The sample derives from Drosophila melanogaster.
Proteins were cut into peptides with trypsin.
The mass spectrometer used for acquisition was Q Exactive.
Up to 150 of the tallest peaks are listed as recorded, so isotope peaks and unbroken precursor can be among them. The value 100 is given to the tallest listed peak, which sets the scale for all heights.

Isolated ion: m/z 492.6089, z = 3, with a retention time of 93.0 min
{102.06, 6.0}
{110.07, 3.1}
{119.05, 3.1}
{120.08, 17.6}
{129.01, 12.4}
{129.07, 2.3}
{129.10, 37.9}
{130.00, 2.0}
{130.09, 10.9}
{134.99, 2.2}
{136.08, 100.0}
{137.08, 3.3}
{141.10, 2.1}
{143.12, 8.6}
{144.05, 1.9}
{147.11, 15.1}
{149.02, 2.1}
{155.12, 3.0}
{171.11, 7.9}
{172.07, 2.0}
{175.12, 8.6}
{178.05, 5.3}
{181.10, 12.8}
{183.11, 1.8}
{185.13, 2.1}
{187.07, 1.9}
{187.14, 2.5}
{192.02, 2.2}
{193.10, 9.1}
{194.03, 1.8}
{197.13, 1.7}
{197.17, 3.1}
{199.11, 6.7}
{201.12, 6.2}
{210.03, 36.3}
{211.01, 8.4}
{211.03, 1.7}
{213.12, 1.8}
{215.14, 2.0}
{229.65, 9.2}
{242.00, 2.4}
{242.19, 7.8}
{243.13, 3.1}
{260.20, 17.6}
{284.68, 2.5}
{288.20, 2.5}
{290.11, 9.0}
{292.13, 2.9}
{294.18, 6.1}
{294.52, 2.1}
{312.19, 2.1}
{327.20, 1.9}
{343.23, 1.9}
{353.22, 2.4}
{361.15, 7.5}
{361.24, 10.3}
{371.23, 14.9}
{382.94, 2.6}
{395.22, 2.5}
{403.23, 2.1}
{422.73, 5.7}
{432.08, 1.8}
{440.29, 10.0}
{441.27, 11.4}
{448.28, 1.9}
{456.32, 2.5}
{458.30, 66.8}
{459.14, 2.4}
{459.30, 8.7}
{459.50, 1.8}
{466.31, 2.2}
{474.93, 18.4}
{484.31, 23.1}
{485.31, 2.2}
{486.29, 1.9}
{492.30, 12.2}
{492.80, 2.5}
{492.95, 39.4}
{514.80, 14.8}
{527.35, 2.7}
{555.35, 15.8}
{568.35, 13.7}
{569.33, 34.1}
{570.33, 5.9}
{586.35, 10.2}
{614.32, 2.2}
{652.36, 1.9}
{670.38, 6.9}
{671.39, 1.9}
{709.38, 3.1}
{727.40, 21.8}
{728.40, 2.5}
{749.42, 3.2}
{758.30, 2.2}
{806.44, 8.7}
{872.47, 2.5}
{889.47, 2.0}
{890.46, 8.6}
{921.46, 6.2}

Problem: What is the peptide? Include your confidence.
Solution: KLELADGYQPTLK [99%]

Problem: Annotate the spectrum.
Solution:
* 136.08 = imm. Y
* 458.30 = y4
* 129.10 = y1-H2O
* 569.33 = y5-NH3
* 484.31 = b4
* 727.40 = b7
* 260.20 = y2
* 555.35 = b5
* 147.11 = y1
* 371.23 = b3
* 568.35 = y5-H2O
* 181.10 = int(PT-H2O)
* 441.27 = y4-NH3
* 130.09 = y1-NH3
* 361.24 = y3
* 586.35 = y5
* 440.29 = y4-H2O
* 229.65 = y4²⁺
* 459.30 = y4 iso1
* 806.44 = y7
* 890.46 = b8
* 171.11 = int(PT-CO)
* 242.19 = b2
* 670.38 = b6
* 199.11 = int(PT)
* 921.46 = y8
* 294.18 = int(PTL-H2O)
* 102.06 = imm. E
* 570.33 = y5-NH3 iso1
* 137.08 = imm. Y iso1
* 749.42 = y6
* 243.13 = int(LE)
* 709.38 = b7-H2O
* 292.13 = int(YQ)
* 527.35 = a5
* 187.14 = int(TL-CO)
* 728.40 = b7 iso1
* 284.68 = y5-H2O²⁺
* 456.32 = a4
* 353.22 = b3-H2O
* 485.31 = b4 iso1
* 466.31 = b4-H2O
* 185.13 = int(LA)
* 312.19 = int(PTL)
* 215.14 = int(TL)
* 187.07 = int(AD)
* 343.23 = a3
* 197.13 = int(TL-H2O)

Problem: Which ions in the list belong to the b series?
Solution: b2, b3, b4, b5, b6, b7 and b8.

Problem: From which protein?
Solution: Fatty acid synthase (FASN1, B7Z001), residues 2466 to 2478 (shared; other genes: 1).